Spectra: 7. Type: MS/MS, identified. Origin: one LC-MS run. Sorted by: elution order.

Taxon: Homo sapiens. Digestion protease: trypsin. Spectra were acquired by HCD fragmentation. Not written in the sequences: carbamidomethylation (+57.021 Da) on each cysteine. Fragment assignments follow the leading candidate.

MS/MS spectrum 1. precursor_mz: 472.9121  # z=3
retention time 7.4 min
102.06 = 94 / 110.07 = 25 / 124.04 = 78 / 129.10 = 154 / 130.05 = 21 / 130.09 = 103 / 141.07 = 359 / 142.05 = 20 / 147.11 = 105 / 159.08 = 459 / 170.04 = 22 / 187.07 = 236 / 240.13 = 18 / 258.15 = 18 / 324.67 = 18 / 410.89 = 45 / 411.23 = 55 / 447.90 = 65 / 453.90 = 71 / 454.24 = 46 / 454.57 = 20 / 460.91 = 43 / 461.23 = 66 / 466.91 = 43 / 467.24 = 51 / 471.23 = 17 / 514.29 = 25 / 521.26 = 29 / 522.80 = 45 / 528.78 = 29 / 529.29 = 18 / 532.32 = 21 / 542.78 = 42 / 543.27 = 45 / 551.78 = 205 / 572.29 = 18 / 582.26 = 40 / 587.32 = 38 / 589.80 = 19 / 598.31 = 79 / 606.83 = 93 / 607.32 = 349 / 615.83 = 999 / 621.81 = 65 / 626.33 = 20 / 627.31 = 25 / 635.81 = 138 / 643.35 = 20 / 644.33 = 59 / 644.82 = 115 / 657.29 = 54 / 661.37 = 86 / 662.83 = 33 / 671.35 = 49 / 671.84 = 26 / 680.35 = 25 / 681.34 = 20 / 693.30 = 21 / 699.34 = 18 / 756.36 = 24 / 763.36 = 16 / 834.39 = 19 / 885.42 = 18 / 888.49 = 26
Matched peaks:
- 147.11: y1+
- 532.32: y4+
- 661.37: y5+
- 888.49: y8+
- 522.80: y9++
- 587.32: y10++
- 615.83: y11++
- 410.89: y11+++
- 680.35: y12++
- 453.90: y12+++
- 187.07: b2+
- 657.29: b7+
- 756.36: b8+
- 885.42: b9+
- 521.26: b10++
- 635.81: b12++
- 129.10: y1-H2O+
- 130.09: y1-NH3+
- 258.15: y2-NH3+
- 643.35: y5-H2O+
- 644.33: y5-NH3+
- 514.29: y9-NH3++
- 606.83: y11-H2O++
- 607.32: y11-NH3++
- 671.35: y12-H2O++
- 671.84: y12-NH3++
- 582.26: b6-H2O+
- 159.08: a2+
- 466.91: precursor-H2O+++
- 467.24: precursor-NH3+++
- 102.06: E immonium
- 411.23: y11+++ isotope
Suggested sequence: GEGERAGVERTQK
P(correct): 99%
Protein: Zinc finger and BTB domain-containing protein 4 (ZBTB4, Q9P1Z0); Location: 997-1009; Organism: Homo sapiens

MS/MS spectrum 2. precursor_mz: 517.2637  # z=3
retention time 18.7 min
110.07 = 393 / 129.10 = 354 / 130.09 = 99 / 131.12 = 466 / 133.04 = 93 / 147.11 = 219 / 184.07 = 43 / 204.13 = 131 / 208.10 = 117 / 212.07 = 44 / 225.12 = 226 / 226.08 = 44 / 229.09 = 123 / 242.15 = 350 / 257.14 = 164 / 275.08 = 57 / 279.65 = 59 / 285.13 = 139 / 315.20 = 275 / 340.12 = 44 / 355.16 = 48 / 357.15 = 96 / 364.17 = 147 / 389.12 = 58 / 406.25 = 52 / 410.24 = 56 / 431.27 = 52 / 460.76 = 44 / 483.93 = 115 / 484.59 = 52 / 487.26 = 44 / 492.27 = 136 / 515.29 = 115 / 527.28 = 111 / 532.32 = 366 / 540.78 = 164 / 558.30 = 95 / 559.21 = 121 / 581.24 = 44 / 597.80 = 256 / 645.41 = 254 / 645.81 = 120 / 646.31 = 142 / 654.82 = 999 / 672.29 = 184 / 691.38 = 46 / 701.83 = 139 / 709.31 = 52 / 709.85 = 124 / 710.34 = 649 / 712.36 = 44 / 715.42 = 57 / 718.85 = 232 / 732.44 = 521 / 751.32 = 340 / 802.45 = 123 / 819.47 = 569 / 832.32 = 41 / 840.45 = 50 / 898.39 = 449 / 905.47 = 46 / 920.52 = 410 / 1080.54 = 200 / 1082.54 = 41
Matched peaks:
- 147.11: y1+
- 431.27: y3+
- 532.32: y4+
- 645.41: y5+
- 732.44: y6+
- 819.47: y7+
- 410.24: y7++
- 920.52: y8+
- 460.76: y8++
- 1080.54: y9+
- 540.78: y9++
- 597.80: y10++
- 654.82: y11++
- 718.85: y12++
- 242.15: b2+
- 129.10: y1-H2O+
- 130.09: y1-NH3+
- 515.29: y4-NH3+
- 715.42: y6-NH3+
- 802.45: y7-NH3+
- 645.81: y11-H2O++
- 646.31: y11-NH3++
- 709.85: y12-H2O++
- 710.34: y12-NH3++
- 225.12: b2-NH3+
- 229.09: internal NN
- 275.08: internal NC
- 357.15: internal QNN
- 389.12: internal NNC
- 133.04: C(cam) immonium
Suggested sequence: LQNNCTSSITRQK
P(correct): 99%
Protein: Transmembrane protein 120A (TMEM120A, Q9BXJ8); Location: 43-55; Organism: Homo sapiens

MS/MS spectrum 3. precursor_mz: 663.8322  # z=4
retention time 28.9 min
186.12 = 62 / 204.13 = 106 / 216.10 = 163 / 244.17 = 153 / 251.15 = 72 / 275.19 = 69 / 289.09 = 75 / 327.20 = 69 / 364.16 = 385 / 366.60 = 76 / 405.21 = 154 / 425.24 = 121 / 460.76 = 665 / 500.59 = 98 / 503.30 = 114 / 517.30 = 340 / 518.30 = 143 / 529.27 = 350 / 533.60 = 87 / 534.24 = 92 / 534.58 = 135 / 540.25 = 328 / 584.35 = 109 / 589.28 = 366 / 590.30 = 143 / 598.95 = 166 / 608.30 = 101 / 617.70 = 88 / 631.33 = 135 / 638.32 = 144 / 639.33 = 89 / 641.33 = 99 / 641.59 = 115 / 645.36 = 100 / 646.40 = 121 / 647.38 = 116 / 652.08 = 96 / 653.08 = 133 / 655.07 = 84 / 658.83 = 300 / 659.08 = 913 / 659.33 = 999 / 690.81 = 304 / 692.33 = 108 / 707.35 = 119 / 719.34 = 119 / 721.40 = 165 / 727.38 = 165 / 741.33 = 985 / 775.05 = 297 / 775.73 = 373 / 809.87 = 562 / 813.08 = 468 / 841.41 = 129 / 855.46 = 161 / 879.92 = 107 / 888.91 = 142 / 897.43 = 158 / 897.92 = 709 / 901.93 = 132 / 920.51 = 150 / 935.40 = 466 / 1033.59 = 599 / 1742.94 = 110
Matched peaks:
- 204.13: y2+
- 364.16: y3+
- 589.28: y5+
- 690.81: y12++
- 741.33: y13++
- 809.87: y14++
- 540.25: y14+++
- 901.93: y16++
- 775.05: y20+++
- 638.32: y22++++
- 216.10: b2+
- 584.35: b5+
- 721.40: b6+
- 425.24: b7++
- 920.51: b8+
- 460.76: b8++
- 1033.59: b9+
- 517.30: b9++
- 186.12: y2-H2O+
- 659.08: precursor-H2O++++
- 659.33: precursor-NH3++++
- 289.09: internal QC
- 327.20: internal NLV
Suggested sequence: TNLVRHQAIHTGSRPFSCPQCGK as its M+1 isotope
P(correct): 90%
Protein: Zinc finger protein 467 (ZNF467, Q7Z7K2); Location: 528-550; Organism: Homo sapiens

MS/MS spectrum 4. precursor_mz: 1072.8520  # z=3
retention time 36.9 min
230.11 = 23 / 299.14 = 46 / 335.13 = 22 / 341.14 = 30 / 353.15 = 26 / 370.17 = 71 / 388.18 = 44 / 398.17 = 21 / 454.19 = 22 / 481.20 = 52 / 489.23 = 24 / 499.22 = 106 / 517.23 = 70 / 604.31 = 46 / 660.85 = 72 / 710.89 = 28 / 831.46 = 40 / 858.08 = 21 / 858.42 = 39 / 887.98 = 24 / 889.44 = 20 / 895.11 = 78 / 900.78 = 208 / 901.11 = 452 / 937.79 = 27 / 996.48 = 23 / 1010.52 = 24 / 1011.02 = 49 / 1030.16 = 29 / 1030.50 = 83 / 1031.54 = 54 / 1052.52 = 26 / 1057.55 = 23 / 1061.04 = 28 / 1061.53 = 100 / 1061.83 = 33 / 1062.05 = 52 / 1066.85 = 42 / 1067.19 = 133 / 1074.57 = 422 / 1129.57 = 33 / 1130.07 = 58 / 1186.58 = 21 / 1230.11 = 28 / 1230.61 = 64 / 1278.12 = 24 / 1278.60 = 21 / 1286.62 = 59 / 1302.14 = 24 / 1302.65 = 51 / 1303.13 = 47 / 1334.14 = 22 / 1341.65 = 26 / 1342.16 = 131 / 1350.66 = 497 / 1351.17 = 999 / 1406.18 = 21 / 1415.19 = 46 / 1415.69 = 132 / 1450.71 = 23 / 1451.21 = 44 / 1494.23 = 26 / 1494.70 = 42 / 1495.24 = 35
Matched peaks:
- 604.31: y11++
- 660.85: y12++
- 887.98: y17++
- 1010.52: y19++
- 1061.04: y20++
- 1129.57: y21++
- 1186.58: y22++
- 1230.11: y23++
- 1302.14: y25++
- 1350.66: y26++
- 1415.19: y27++
- 1450.71: y28++
- 1494.23: y29++
- 230.11: b3+
- 388.18: b5+
- 517.23: b6+
- 1052.52: y20-NH3++
- 1341.65: y26-H2O++
- 1342.16: y26-NH3++
- 1406.18: y27-H2O++
- 299.14: b4-H2O+
- 370.17: b5-H2O+
- 499.22: b6-H2O+
- 996.48: b21-H2O++
- 489.23: a6+
- 1066.85: precursor-H2O+++
- 1067.19: precursor-NH3+++
- 1011.02: y19++ isotope
- 1130.07: y21++ isotope
- 1230.61: y23++ isotope
- 1302.65: y25++ isotope
- 1351.17: y26++ isotope
- 1415.69: y27++ isotope
- 1451.21: y28++ isotope
Suggested sequence: GATSAEPGSSNHTNMGNLAVLSQGNTSSSRRK
P(correct): 90%
Protein: Zinc finger protein 281 (ZNF281, Q9Y2X9); Location: 374-405; Organism: Homo sapiens

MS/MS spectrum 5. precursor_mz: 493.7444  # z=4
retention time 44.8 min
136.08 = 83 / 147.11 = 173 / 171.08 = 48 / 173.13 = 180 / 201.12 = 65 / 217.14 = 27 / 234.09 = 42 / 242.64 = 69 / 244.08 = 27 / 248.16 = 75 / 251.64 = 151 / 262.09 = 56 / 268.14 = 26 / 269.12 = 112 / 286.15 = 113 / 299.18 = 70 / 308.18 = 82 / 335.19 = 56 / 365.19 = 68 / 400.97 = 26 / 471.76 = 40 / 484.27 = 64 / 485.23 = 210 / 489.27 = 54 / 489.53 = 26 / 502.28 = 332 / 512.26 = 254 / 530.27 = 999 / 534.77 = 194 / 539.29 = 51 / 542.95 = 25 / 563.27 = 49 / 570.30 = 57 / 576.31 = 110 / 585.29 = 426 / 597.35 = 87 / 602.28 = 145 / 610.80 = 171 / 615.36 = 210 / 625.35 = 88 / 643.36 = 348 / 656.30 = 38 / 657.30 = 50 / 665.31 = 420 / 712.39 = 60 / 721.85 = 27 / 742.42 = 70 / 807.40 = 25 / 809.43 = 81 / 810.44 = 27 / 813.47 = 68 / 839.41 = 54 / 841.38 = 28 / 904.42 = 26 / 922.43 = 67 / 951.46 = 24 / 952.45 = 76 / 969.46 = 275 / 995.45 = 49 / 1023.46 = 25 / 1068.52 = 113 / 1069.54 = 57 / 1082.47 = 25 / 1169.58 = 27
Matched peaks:
- 147.11: y1+
- 248.16: y2+
- 335.19: y3+
- 539.29: y5+
- 809.43: y7+
- 969.46: y8+
- 485.23: y8++
- 1068.52: y9+
- 534.77: y9++
- 1169.58: y10+
- 585.29: y10++
- 665.31: y11++
- 721.85: y12++
- 286.15: b2+
- 530.27: b4+
- 643.36: b5+
- 951.46: y8-H2O+
- 656.30: y11-H2O++
- 268.14: b2-H2O+
- 269.12: b2-NH3+
- 365.19: b3-H2O+
- 512.26: b4-H2O+
- 625.35: b5-H2O+
- 502.28: a4+
- 615.36: a5+
- 173.13: internal TV-CO
- 201.12: internal TV
- 234.09: internal CT-CO
- 244.08: internal CT-H2O
- 262.09: internal CT
Suggested sequence: ERPFICTVCNRGFSTK
P(correct): 99%
Protein: Sal-like protein 1 (SALL1, Q9NSC2); Location: 1026-1041; Organism: Homo sapiens

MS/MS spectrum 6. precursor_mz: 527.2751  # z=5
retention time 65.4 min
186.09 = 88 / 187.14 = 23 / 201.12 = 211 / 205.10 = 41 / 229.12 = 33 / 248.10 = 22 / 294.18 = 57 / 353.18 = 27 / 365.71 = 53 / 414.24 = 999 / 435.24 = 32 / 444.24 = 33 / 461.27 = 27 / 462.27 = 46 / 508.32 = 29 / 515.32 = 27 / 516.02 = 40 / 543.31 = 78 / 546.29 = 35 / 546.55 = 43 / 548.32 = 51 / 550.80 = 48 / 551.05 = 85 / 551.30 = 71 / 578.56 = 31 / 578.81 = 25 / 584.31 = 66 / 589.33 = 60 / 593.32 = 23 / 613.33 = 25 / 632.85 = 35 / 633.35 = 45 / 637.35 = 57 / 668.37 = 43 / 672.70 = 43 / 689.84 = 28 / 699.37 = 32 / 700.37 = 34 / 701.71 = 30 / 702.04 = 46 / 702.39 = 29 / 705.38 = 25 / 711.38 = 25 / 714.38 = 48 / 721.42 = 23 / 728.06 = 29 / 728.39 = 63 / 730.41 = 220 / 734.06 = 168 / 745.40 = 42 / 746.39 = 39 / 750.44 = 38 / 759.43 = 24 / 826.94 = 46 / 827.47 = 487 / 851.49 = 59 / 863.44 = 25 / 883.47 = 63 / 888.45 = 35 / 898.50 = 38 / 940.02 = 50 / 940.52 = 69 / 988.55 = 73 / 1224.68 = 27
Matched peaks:
- 294.18: y2+
- 508.32: y4+
- 637.35: y5+
- 750.44: y6+
- 851.49: y7+
- 988.55: y8+
- 1224.68: y10+
- 745.40: y12++
- 826.94: y13++
- 883.47: y14++
- 940.02: y15++
- 672.70: y16+++
- 701.71: y17+++
- 734.06: y18+++
- 248.10: b2+
- 702.04: y17+++ isotope
- 940.52: y15++ isotope
Suggested sequence: [Carbamyl]-GFGQPSHLLYHQHVHTLETLFK
P(correct): 99%
Protein: Zinc finger protein 319 (ZNF319, Q9P2F9); Location: 379-400; Organism: Homo sapiens

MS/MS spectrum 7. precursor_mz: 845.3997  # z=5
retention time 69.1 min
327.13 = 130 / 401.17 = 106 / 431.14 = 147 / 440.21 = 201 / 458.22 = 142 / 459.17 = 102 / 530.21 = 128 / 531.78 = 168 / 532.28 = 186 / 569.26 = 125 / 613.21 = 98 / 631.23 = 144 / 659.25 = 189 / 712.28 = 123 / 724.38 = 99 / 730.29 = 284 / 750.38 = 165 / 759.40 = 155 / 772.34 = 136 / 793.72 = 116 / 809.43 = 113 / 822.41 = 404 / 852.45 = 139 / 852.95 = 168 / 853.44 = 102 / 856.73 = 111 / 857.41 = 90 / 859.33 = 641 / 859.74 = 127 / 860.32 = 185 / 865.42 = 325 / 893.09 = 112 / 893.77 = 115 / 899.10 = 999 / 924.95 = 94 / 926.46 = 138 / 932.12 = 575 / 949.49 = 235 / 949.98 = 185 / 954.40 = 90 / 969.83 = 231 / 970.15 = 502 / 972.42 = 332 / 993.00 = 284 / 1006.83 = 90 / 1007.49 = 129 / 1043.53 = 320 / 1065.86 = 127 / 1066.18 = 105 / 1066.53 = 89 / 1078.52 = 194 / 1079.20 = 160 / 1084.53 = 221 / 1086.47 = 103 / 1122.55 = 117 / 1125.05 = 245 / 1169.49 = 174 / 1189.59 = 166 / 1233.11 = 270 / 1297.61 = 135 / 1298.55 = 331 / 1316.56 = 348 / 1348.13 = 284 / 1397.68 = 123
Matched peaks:
- 531.78: y8++
- 759.40: y13++
- 852.45: y15++
- 949.49: y17++
- 993.00: y18++
- 1043.53: y19++
- 1125.05: y20++
- 750.38: y20+++
- 1189.59: y21++
- 1233.11: y22++
- 822.41: y22+++
- 1297.61: y23++
- 865.42: y23+++
- 1348.13: y24++
- 899.10: y24+++
- 1397.68: y25++
- 932.12: y25+++
- 969.83: y26+++
- 1084.53: y30+++
- 401.17: b4+
- 631.23: b6+
- 730.29: b7+
- 859.33: b8+
- 972.42: b9+
- 1086.47: b11+
- 1316.56: b13+
- 613.21: b6-H2O+
- 712.28: b7-H2O+
- 954.40: b9-H2O+
- 1169.49: b12-H2O+
- 1298.55: b13-H2O+
- 431.14: internal AEDD
- 459.17: internal EDDV
- 532.28: y8++ isotope
- 852.95: y15++ isotope
Suggested sequence: AEAEDDVEIGGTEIVTESEYTSGHSVAGVLDQSRMQREK
P(correct): 99%
Protein: Zinc finger protein 711 (ZNF711, Q9Y462); Location: 251-289; Organism: Homo sapiens